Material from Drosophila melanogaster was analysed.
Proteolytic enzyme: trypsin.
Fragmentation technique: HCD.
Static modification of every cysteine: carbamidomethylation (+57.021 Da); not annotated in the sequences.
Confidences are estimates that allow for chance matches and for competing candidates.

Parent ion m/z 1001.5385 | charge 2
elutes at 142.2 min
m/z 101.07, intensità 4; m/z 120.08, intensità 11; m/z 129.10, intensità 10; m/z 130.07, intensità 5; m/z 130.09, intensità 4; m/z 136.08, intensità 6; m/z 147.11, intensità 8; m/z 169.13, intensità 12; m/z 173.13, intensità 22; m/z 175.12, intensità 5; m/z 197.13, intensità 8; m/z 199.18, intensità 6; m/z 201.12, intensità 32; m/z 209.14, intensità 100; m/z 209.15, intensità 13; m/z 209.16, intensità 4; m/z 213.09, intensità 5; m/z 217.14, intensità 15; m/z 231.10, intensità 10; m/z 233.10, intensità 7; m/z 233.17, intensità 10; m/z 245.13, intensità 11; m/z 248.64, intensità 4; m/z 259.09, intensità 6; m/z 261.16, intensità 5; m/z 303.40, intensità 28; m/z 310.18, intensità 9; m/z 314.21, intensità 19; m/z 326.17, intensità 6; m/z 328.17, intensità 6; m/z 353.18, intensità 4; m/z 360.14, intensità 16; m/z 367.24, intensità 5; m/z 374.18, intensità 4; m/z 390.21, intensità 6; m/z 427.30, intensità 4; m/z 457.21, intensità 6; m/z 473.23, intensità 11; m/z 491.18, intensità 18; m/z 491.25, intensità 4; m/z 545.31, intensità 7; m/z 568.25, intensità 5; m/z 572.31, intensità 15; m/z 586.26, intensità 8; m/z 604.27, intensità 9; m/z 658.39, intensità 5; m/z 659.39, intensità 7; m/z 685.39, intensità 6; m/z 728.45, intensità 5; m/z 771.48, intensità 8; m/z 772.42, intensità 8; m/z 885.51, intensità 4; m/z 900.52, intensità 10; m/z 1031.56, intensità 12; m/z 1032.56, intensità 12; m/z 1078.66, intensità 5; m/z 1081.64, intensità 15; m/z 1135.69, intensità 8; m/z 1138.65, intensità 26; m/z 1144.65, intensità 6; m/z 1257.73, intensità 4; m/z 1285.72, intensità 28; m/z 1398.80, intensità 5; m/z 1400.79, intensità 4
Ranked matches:
1) IMTEEIFGPVLSIYVYK 0.99
Modifications: none
Molecular formula: C96H148N18O26S
Monoisotopic mass: 2001.0533 Da
Precursor mass error: +4.6 ppm
Share of listed intensity explained: 41%
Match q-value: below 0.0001
Protein match: Multifunctional fusion protein (P5CDh1, Q8T3P0)
Location: 453-469
Protein's organism: Drosophila melanogaster
Measured neutral mass: 2001.062 Da
Fragment ions:
120.08	imm F
129.10	y1-H2O+
130.09	y1-NH3+
136.08	imm Y
147.11	y1+
217.14	a2+
245.13	b2+
310.18	y2+
314.21	internal LSI
328.17	b3-H2O+
360.14	internal TEE
367.24	internal GPVL
390.21	internal EIF
457.21	b4-H2O+
473.23	internal TEEI
491.18	internal MTEE
572.31	y4+
586.26	b5-H2O+
604.27	b5+
685.39	y5+
772.42	y6+
885.51	y7+
1081.64	y9+
1138.65	y10+
1285.72	y11+
1398.80	y12+